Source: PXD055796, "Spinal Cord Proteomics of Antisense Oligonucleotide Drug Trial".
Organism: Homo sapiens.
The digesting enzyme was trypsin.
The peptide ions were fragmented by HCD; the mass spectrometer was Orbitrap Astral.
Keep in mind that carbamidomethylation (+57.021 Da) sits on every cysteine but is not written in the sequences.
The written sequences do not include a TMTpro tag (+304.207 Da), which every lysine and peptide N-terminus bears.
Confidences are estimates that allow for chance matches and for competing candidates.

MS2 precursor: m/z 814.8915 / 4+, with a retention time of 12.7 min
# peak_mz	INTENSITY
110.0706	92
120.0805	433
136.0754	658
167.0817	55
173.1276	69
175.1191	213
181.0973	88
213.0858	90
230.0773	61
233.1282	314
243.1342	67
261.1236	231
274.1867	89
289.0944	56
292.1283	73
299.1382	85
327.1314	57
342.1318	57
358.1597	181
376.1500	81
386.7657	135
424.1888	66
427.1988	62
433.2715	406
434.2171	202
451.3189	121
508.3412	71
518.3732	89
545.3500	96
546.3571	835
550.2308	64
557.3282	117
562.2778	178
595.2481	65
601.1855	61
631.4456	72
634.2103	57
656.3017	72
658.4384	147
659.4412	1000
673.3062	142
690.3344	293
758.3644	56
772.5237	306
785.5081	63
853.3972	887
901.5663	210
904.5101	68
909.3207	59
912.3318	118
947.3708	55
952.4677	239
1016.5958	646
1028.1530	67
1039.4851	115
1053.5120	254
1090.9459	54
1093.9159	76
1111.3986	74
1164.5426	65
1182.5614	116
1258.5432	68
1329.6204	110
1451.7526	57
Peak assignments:
* 175.1191 = y1
* 274.1867 = y2
* 434.2171 = y3
* 562.2778 = y4
* 690.3344 = y5
* 853.3972 = y6
* 427.1988 = y6(2+)
* 952.4677 = y7
* 1053.5120 = y8
* 1182.5614 = y9
* 1329.6204 = y10
* 433.2715 = b1
* 546.3571 = b2
* 659.4412 = b3
* 772.5237 = b4
* 901.5663 = b5
* 1016.5958 = b6
* 673.3062 = y5-NH3
* 1164.5426 = y9-H2O
* 631.4456 = a3
* 213.0858 = DP internal
* 230.0773 = ND internal
* 233.1282 = PY-CO internal
* 243.1342 = IE internal
* 261.1236 = PY internal
* 289.0944 = QC internal
* 292.1283 = YQ internal
* 299.1382 = YY-CO internal
* 327.1314 = YY internal
* 342.1318 = EDP internal
* 358.1597 = IED internal
* 376.1500 = DPY internal
* 424.1888 = PYY internal
* 595.2481 = PYYGN internal
* 120.0805 = imm(F)
* 136.0754 = imm(Y)
Proposed peptide: QLIIEDPYYGNDSDFETVYQQCVR, 0.99
PTMs: only the fixed ones; Monoisotopic mass: 3255.5355 Da; Share of listed intensity explained: 80%; Bonds covered: 16 of 23; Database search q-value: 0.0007; Observed mass: 3255.537 Da